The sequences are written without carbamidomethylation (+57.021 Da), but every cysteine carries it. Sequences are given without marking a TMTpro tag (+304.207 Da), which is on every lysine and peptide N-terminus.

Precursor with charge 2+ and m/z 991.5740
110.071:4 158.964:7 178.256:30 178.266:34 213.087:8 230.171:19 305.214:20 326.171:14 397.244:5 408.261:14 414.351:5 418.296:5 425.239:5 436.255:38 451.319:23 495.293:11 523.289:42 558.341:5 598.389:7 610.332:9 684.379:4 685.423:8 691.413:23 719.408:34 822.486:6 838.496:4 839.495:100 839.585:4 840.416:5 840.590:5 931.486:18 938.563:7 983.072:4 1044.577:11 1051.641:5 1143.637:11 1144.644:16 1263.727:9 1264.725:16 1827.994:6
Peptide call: MSPVPDLVPGSFK
Certainty: 99%
Formula: C79[13C]14H150N16[15N]4O24S; Mass error: +6.6 ppm; Share of listed intensity explained: 68%; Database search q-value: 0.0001; Order not fixed by the main ion series: P3-V4, P5-D6, P9-G10
Assigned peaks:
110.071 4 ?
158.964 7 ?
178.256 30 ?
178.266 34 ?
213.087 8 int(PD)
230.171 19 ?
305.214 20 cleaved tag
326.171 14 int(PDL)
397.244 5 ?
408.261 14 a1
414.351 5 ?
418.296 5 ?
425.239 5 int(VPDL)
436.255 38 b1
451.319 23 y1
495.293 11 a2
523.289 42 b2
558.341 5 ?
598.389 7 y2
610.332 9 ?
684.379 4 ?
685.423 8 y3
691.413 23 a4
719.408 34 b4
822.486 6 ?
838.496 4 ?
839.495 100 y5
839.585 4 ?
840.416 5 ?
840.590 5 ?
931.486 18 b6
938.563 7 y6
983.072 4 ?
1044.577 11 b7
1051.641 5 y7
1143.637 11 b8
1144.644 16 ?
1263.727 9 y9
1264.725 16 ?
1827.994 6 ?

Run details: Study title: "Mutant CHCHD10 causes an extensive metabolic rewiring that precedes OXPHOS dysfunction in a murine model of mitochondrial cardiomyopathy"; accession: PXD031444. The sample was taken from Mus musculus. Experimental condition: material: heart. Cleaved with trypsin. Mass spectrometer Orbitrap Fusion Lumos, fragmentation HCD.